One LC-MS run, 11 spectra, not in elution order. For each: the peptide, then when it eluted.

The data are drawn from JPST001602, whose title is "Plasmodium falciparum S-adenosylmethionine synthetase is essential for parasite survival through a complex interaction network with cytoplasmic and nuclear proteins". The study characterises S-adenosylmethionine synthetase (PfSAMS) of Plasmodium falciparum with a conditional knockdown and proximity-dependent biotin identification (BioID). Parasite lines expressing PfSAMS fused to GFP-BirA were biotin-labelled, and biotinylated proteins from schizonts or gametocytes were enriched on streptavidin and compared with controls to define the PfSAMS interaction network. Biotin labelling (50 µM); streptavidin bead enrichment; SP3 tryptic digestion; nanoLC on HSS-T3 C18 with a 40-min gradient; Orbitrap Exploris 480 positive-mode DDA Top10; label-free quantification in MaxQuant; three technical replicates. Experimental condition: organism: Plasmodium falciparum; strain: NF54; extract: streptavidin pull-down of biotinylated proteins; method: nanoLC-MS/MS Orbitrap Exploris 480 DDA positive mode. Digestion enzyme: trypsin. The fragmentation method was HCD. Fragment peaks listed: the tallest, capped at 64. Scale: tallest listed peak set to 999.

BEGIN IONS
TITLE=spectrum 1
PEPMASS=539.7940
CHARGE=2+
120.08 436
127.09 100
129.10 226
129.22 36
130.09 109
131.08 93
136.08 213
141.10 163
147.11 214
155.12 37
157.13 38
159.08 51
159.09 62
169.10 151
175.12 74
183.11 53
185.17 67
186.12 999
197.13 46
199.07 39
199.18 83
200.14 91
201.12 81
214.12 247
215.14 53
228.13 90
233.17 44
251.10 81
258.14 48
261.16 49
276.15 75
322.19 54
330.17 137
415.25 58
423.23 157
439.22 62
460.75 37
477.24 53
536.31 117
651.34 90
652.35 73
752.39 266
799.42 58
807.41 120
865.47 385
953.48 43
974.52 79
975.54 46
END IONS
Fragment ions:
- y1 +K, 147.11
- y2 +E, 276.15
- y3 +F, 423.23
- y4 +I, 536.31
- y5 +D, 651.34
- y6 +T, 752.39
- y7 +I, 865.47
- b2 +NV, 214.12
- y1-18, 129.10
- y1-17, 130.09
- y2-18, 258.14
- a2, 186.12
- int. IT-18, 197.13
- int. IT, 215.14
- int. IF-28, 233.17
- int. IF, 261.16
- int. ITD, 330.17
- int. TDIF, 477.24
- F immonium, 120.08
First choice: NVITDIFEK [99%]
RT: 35.2 min

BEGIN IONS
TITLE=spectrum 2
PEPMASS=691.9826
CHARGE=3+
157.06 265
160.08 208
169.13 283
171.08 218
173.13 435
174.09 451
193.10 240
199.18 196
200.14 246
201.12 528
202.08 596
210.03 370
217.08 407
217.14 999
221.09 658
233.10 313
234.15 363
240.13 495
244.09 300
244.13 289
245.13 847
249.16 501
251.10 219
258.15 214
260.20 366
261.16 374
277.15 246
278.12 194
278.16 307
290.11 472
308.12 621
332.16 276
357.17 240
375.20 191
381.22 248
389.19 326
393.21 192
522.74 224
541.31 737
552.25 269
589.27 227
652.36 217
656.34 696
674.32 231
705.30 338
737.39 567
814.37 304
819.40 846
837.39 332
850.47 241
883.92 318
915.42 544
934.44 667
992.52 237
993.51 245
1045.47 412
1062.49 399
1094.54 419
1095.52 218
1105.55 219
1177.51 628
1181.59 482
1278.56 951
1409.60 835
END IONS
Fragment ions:
- y2 +IK, 260.20
- y5 +GSH, 541.31
- y6 +D, 656.34
- y7 +Y, 819.40
- y8 +D, 934.44
- y9 +Q, 1062.49
- y10 +D, 1177.51
- y10^2, 589.27
- y11 +T, 1278.56
- y12 +M, 1409.60
- y12^2, 705.30
- y15^2 +LMI, 883.92
- b2 +YG, 221.09
- b3 +S, 308.12
- b5 +LM, 552.25
- y9-17, 1045.47
- y9-18^2, 522.74
- b3-18, 290.11
- a2, 193.10
- int. GSL-18, 240.13
- int. GSL, 258.15
- int. SLM, 332.16
- int. GSLM, 389.19
First choice: YGSLMIMTDQDYDGSHIK [99%]
RT: 30.0 min

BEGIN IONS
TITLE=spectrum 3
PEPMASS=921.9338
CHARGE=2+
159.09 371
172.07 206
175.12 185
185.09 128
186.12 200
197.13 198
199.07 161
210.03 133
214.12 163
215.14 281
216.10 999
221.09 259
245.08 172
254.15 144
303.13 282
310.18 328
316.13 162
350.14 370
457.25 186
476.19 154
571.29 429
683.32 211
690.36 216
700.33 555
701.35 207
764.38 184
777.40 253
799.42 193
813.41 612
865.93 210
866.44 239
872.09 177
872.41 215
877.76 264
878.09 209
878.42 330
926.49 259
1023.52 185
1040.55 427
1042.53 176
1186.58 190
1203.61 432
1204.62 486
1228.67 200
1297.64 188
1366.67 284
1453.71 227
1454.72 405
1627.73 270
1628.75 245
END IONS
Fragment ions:
- y2 +YK, 310.18
- y3 +F, 457.25
- y4 +N, 571.29
- y5 +E, 700.33
- y6 +L, 813.41
- y7 +I, 926.49
- y8 +N, 1040.55
- y9 +Y, 1203.61
- y10 +Y, 1366.67
- y11 +S, 1453.71
- b2 +TN, 216.10
- b3 +S, 303.13
- y8-17, 1023.52
- y9-17, 1186.58
- b2-17, 199.07
- y9 M+1, 1204.62
First choice: TNSSSYYNILENFYK [99%]
RT: 38.2 min

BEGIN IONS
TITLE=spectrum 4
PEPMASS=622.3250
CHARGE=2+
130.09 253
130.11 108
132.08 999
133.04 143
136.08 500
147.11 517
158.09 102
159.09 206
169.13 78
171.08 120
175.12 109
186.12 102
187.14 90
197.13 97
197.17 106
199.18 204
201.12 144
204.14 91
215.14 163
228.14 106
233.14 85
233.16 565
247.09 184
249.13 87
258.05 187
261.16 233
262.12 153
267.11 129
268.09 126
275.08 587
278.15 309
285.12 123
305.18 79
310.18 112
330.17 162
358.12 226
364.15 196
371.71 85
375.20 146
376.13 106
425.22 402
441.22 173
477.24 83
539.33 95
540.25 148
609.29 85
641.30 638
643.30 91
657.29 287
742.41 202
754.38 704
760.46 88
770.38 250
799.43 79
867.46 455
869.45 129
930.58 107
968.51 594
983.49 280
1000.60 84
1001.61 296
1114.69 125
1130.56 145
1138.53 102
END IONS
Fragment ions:
- y1 +K, 147.11
- y2 +Y, 310.18
- y3 +M, 441.22
- y5 +TD, 657.29
- y6 +I, 770.38
- y7 +V, 869.45
- y8 +N, 983.49
- y9 +F, 1130.56
- b2 +IF, 261.16
- b3 +N, 375.20
- y1-17, 130.09
- a2, 233.16
- int. ITD, 330.17
- Y immonium, 136.08
First choice: IFNVITDMYK [99%]
Looks chimeric with: NC(cam)TLLTDFMK [z=2] - b2 275.08, y2 278.15, b3 376.13, y3 425.22, y4 540.25, y5 641.30, y6 754.38, y7 867.46, y8 968.51
RT: 35.1 min

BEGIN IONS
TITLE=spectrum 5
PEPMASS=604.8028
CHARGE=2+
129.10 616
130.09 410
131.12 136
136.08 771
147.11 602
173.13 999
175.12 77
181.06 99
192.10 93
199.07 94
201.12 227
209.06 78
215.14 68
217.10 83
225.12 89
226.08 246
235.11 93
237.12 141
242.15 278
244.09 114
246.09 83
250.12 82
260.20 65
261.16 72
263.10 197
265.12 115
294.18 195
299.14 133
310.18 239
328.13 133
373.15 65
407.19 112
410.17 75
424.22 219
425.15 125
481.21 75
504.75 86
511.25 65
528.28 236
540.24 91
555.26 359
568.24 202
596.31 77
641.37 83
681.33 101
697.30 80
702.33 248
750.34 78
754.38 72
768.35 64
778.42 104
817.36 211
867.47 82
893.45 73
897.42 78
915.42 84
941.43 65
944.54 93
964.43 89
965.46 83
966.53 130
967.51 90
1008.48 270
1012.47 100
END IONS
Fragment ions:
- y1 +K, 147.11
- y2 +F, 294.18
- y4 +SF, 528.28
- y5 +I, 641.37
- y6 +H, 778.42
- y7 +D, 893.45
- y8 +D, 1008.48
- y8^2, 504.75
- b2 +SL, 201.12
- b5 +DDH, 568.24
- b6 +I, 681.33
- b7 +S, 768.35
- b8 +F, 915.42
- y1-18, 129.10
- y1-17, 130.09
- y3-17, 424.22
- y4-17, 511.25
- b7-18, 750.34
- b8-18, 897.42
- a2, 173.13
- a5, 540.24
- int. LDDH, 481.21
First choice: SLDDHISFFK [99%]
Looks chimeric with: ENFDFMNYK [z=2] - b2 244.09, y2 310.18, y4 555.26, y5 702.33, y6 817.36, y7 964.43
RT: 30.1 min

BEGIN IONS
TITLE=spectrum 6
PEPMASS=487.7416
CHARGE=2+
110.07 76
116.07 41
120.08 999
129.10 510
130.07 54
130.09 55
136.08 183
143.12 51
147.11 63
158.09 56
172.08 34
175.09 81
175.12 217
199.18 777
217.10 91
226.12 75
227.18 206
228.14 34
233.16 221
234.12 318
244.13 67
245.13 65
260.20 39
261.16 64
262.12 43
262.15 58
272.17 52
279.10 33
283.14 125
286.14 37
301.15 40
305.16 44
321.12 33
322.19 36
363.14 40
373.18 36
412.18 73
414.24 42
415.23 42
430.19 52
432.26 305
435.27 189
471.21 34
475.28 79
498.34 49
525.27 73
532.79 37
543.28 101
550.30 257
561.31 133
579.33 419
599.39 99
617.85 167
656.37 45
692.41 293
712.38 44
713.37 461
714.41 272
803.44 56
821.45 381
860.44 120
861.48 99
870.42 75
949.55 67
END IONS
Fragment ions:
- y1 +R, 175.12
- y2 +F, 322.19
- y3 +I, 435.27
- y4 +D, 550.30
- y5 +Y, 713.37
- y6 +F, 860.44
- b2 +NF, 262.12
- y1-17, 158.09
- y2-17, 305.16
- a2, 234.12
- F immonium, 120.08
- Y immonium, 136.08
First choice: NFYDIFR [99%]
Looks chimeric with: LIIGDKEIFGISR [z=3] - b2 227.18, y2 262.15, y4 432.26, y5 579.33, y6 692.41, y7 821.45, y8 949.55
RT: 34.5 min

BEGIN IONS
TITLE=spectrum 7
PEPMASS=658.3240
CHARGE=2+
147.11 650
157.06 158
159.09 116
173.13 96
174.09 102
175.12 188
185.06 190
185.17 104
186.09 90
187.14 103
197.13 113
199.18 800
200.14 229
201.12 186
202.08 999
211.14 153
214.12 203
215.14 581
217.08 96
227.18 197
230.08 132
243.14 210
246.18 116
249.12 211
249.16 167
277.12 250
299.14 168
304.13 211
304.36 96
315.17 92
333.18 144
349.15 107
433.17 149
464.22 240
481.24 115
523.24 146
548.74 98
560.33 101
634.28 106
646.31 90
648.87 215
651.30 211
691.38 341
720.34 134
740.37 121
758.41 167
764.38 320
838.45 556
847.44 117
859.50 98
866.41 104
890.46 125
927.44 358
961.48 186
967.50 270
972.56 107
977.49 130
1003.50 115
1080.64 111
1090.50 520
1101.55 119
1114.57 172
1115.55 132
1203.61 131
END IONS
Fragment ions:
- y1 +K, 147.11
- y2 +V, 246.18
- y6, 691.38
- y7 +F, 838.45
- y8 +E, 967.50
- y9 +F, 1114.57
- b2 +SN, 202.08
- b3 +F, 349.15
- b2-17, 185.06
- a2, 174.09
- int. NSL, 315.17
First choice: SNFEFMNSLVK [99%]
RT: 34.5 min

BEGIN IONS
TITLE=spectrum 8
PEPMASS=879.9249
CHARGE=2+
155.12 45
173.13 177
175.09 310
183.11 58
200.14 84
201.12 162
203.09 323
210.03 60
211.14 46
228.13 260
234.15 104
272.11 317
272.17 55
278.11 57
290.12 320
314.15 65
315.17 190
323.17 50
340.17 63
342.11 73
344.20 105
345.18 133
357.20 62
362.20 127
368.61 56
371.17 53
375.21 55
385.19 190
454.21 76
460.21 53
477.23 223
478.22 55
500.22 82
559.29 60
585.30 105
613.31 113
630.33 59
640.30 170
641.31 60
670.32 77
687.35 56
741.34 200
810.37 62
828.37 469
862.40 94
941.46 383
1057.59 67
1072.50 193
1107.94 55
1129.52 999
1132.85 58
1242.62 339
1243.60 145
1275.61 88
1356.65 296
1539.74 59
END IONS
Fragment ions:
- y2 +SK, 234.15
- y3 +Q, 362.20
- y4 +D, 477.23
- y5 +Y, 640.30
- y6 +T, 741.34
- y7 +S, 828.37
- y8 +L, 941.46
- y9 +M, 1072.50
- y10 +G, 1129.52
- y11 +L, 1242.62
- y12 +N, 1356.65
- b2 +AM, 203.09
- b3 +S, 290.12
- b6 +LNL, 630.33
- b7 +G, 687.35
- y3-18, 344.20
- y3-17, 345.18
- y4-17, 460.21
- y7-18, 810.37
- y14-17, 1539.74
- b3-18, 272.11
- b4-18, 385.19
- b5-17, 500.22
- b6-17, 613.31
- b7-17, 670.32
- a2, 175.09
- int. SL-28, 173.13
- int. SL-18, 183.11
- int. LN-28, 200.14
- int. SL, 201.12
- int. LN, 228.13
- int. SLN, 315.17
First choice: AMSLNLGMLSTYDQSK [99%]
RT: 36.1 min

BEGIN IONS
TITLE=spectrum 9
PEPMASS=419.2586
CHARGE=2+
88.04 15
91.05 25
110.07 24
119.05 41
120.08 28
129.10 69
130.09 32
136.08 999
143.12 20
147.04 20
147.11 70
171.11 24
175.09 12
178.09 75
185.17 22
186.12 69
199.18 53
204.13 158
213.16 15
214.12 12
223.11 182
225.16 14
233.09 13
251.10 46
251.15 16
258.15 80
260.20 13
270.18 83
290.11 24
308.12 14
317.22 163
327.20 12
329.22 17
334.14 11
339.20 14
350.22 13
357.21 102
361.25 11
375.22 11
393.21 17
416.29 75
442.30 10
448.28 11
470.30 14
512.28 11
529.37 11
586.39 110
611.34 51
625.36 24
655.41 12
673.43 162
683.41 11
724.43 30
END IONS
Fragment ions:
- y1 +K, 147.11
- y2 +L, 260.20
- y3 +T, 361.25
- y4 +S, 448.28
- y5 +Y, 611.34
- y6 +L, 724.43
- y1-18, 129.10
- y1-17, 130.09
- a2, 199.18
- int. YS-28, 223.11
- int. YS-18, 233.09
- int. YS, 251.10
- Y immonium, 136.08
First choice: ILYSTLK [99%]
RT: 23.3 min

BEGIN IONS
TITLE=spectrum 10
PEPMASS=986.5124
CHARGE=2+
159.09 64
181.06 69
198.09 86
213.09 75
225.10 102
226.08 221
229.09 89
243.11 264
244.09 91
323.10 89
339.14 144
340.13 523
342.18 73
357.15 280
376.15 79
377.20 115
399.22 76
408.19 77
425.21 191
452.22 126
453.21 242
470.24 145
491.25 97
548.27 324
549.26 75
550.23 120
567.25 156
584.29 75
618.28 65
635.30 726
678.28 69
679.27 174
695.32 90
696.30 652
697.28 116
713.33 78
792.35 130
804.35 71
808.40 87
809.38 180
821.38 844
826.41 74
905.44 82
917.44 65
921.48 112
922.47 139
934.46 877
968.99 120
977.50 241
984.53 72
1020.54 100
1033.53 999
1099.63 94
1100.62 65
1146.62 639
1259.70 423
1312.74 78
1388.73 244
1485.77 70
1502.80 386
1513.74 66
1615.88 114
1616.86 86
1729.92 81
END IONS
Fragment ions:
- y3 +TEK, 377.20
- y4 +N, 491.25
- y5 +G, 548.27
- y6 +S, 635.30
- y7 +W, 821.38
- y8 +L, 934.46
- y9 +V, 1033.53
- y10 +I, 1146.62
- y11 +L, 1259.70
- y12 +E, 1388.73
- y13 +N, 1502.80
- y14 +L, 1615.88
- y15 +N, 1729.92
- y16^2 +N, 922.47
- b2 +QN, 243.11
- b3 +N, 357.15
- b4 +L, 470.24
- b5 +N, 584.29
- b6 +E, 713.33
- b7 +L, 826.41
- y6-17, 618.28
- y7-17, 804.35
- y8-17, 917.44
- y13-17, 1485.77
- b2-18, 225.10
- b2-17, 226.08
- b3-18, 339.14
- b3-17, 340.13
- b4-18, 452.22
- b4-17, 453.21
- b5-17, 567.25
- b6-18, 695.32
- b6-17, 696.30
- b7-18, 808.40
- b7-17, 809.38
- b8-18, 921.48
- b9-18, 1020.54
- prec-18^2, 977.50
- int. NN, 229.09
- int. NE, 244.09
- int. NNL, 342.18
- W immonium, 159.09
First choice: QNNLNELIVLWSGNTEK [99%]
RT: 40.7 min

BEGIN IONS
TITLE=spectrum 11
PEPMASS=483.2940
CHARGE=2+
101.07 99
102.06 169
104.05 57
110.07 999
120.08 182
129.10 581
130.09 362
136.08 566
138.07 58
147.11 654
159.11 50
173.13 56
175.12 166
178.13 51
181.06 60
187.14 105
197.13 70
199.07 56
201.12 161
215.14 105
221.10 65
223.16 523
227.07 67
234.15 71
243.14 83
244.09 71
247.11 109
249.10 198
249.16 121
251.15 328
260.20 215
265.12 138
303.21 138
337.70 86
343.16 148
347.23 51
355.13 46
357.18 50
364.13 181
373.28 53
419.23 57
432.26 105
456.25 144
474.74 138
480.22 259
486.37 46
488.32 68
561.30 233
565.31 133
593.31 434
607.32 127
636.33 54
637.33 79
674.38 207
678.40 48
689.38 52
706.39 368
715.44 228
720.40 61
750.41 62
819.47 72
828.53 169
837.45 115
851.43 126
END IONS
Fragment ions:
- y1 +K, 147.11
- y2 +I, 260.20
- y3 +I, 373.28
- y4 +I, 486.37
- y6 +ND, 715.44
- y7 +I, 828.53
- b2 +HI, 251.15
- b4 +ND, 480.22
- b5 +I, 593.31
- b6 +I, 706.39
- b7 +I, 819.47
- y1-18, 129.10
- y1-17, 130.09
- a2, 223.16
- a5, 565.31
- a6, 678.40
- int. IND, 343.16
- int. INDI, 456.25
- H immonium, 110.07
First choice: HINDIIIK [99%]
RT: 23.1 min